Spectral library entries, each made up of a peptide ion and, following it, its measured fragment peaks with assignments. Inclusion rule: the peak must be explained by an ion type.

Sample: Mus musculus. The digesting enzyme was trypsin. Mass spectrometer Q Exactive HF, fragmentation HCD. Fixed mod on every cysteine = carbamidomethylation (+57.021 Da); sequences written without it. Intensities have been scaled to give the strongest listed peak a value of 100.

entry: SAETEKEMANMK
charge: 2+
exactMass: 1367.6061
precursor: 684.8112
m/z,Abundance,Ion
102.055,18,E immonium
104.053,21,M immonium
129.102,65,y1-H2O
130.086,32,y1-NH3
131.082,75,a2
147.113,57,y1
159.077,100,b2
203.103,10,internal-ET-CO
213.087,18,internal-ET-H2O
231.097,13,internal-ET
278.153,37,y2
288.118,42,b3
371.155,20,b4-H2O
389.168,16,b4
392.197,29,y3
426.209,9,y7++
463.235,22,y4
500.202,17,b5-H2O
541.256,47,y9++
594.274,39,y5
596.771,35,y10-H2O++
605.776,28,y10++
641.291,10,y11++
675.803,41,precursor-H2O++
705.308,15,y6-H2O
723.316,56,y6
757.333,9,b7-H2O
775.349,21,b7
851.410,66,y7
977.417,28,b9
980.454,35,y8
1064.480,10,y9-NH3
1081.503,51,y9
1091.466,21,b10
1192.528,10,y10-H2O
1210.545,24,y10
//
Assignment confidence: almost certain

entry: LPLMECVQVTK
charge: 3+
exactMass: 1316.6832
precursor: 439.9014
m/z,Abundance,Ion
101.071,39,Q immonium
102.055,39,E immonium
129.102,82,y1-H2O
130.086,52,y1-NH3
133.043,58,C(cam) immonium
147.113,100,y1
183.148,31,a2
211.144,50,b2
248.160,91,y2
347.229,50,y3
455.270,46,b4
457.277,46,y4-H2O
458.261,92,y4-NH3
471.224,32,internal-PLME
475.291,60,y4
574.354,39,y5
584.310,40,b5
744.339,41,b6
//
Assignment confidence: almost certain

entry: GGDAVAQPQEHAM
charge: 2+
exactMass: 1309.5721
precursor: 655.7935
m/z,Abundance,Ion
110.072,26,H immonium
230.078,34,b3
244.095,9,internal-GDA
273.119,35,a4
301.115,71,b4
354.176,9,internal-QPQ
355.160,35,internal-PQE
358.154,26,y3
372.188,20,a5
400.185,16,b5
471.220,14,b6
487.194,12,y4
492.217,9,internal-PQEH
712.308,100,y6
823.342,26,y7-NH3
911.402,45,y8
1010.477,9,y9
//
Assignment confidence: almost certain

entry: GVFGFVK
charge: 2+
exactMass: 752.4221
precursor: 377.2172
m/z,Abundance,Ion
72.081,25,V immonium
84.081,8,K-NH3 immonium
120.081,40,F immonium
129.102,100,a2
130.086,5,y1-NH3
147.113,12,y1
157.097,14,b2
205.097,5,internal-FG
246.182,9,y2
299.173,4,y5++
304.163,2,b3
352.165,15,internal-FGF
393.250,5,y3
450.272,12,y4
597.336,15,y5
//
Assignment confidence: almost certain

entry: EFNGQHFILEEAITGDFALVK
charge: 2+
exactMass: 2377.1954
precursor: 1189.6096
m/z,Abundance,Ion
246.182,59,y2
577.372,66,y5
713.301,50,b6
850.469,58,y8
860.370,72,b7
945.455,35,a8
973.460,52,b8
1086.538,72,b9
1163.620,71,y11
1180.601,53,precursor-H2O++
1181.079,55,precursor-NH3++
1215.579,43,b10
1292.680,59,y12
1344.639,45,b11
1405.751,100,y13
1415.659,55,b12
1518.828,66,y14
1528.739,46,b13
1665.893,79,y15
//
Assignment confidence: almost certain

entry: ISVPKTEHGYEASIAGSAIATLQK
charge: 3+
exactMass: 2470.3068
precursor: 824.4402
m/z,Abundance,Ion
173.129,16,a2
183.113,15,b2-H2O
201.123,38,b2
215.139,17,internal-TL
242.150,17,internal-LQ
258.144,18,y2-NH3
282.180,44,b3-H2O
388.257,14,y3
489.304,20,y4
560.337,32,y5
621.309,19,b11++
656.827,17,b12++
673.425,16,y6
691.343,43,b13-H2O++
700.344,26,b13++
831.489,16,y8
888.512,97,y9
959.553,100,y10
1072.624,21,y11
1086.553,28,y21++
1159.666,29,y12
//
Assignment confidence: almost certain